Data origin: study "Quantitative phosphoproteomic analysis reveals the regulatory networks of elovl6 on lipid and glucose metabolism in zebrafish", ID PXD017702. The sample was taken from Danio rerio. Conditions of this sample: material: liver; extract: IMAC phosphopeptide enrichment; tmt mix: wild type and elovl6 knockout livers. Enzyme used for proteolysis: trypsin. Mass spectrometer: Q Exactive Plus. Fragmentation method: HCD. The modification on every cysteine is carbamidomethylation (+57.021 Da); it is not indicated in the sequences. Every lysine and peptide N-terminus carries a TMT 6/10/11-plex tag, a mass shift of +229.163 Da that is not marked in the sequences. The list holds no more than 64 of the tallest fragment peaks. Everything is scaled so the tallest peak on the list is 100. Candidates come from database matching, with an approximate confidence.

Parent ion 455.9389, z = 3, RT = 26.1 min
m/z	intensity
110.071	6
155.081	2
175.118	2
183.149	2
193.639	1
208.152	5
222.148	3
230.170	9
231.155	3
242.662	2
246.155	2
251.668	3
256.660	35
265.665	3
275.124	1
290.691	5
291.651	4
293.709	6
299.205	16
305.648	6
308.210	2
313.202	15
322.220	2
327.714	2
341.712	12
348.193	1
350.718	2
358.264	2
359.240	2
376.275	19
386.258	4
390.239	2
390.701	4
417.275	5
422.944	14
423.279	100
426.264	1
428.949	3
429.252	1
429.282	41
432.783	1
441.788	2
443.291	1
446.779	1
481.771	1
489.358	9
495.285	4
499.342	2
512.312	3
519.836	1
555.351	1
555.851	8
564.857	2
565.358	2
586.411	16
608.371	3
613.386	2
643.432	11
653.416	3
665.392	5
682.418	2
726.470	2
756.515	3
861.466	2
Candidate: RGS(ph)IGPLK
Match confidence: 99%
Modified residues: phosphorylation on S3
Mass error: +0.1 ppm
Intensity explained: 62%
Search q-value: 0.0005
From protein: Epsin-3 isoform X1 (epn3a, A0AC58J3P7)
Position in protein: 456-463
Species: Danio rerio
Precursor neutral mass: 1364.795 Da
Order not shown by the fragments: none
Fragment annotation: 376.275: y1, 489.358: y2, 586.411: y3, 293.709: y3²⁺, 643.432: y4, 322.220: y4²⁺, 756.515: y5, 193.639: b1²⁺, 443.291: b2, 222.148: b2²⁺, 305.648: b3²⁺, 390.701: b5²⁺, 358.264: y1-H2O, 441.788: y7-H3PO4²⁺, 481.771: y7-H2O²⁺, 426.264: b2-NH3, 512.312: b3-H3PO4, 256.660: b3-H3PO4²⁺, 313.202: b4-H3PO4²⁺, 682.418: b5-H3PO4, 341.712: b5-H3PO4²⁺, 390.239: b6-H3PO4²⁺, 446.779: b7-H3PO4²⁺, 423.279: precursor-H3PO4³⁺, 155.081: int(GP), 230.170: whole tag